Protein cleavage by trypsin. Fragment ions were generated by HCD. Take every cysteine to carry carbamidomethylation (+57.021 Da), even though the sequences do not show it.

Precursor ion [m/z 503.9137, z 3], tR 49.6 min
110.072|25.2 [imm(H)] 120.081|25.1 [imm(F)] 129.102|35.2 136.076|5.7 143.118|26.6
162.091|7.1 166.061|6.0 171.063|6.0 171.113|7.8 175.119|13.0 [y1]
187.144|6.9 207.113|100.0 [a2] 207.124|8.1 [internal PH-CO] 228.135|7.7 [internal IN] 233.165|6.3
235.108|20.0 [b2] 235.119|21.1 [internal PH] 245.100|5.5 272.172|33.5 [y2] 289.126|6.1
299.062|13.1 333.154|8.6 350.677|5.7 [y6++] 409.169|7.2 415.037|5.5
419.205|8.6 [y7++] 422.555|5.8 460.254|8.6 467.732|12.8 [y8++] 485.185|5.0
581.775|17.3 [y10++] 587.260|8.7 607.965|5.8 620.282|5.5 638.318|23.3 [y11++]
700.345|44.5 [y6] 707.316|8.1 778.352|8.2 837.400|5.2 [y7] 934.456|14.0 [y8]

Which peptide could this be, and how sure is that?
SFINNPHPAMEPR (confident, 99%)

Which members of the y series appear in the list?
y1, y2, y6, y7, y8, y10 and y11.

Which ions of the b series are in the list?
b2.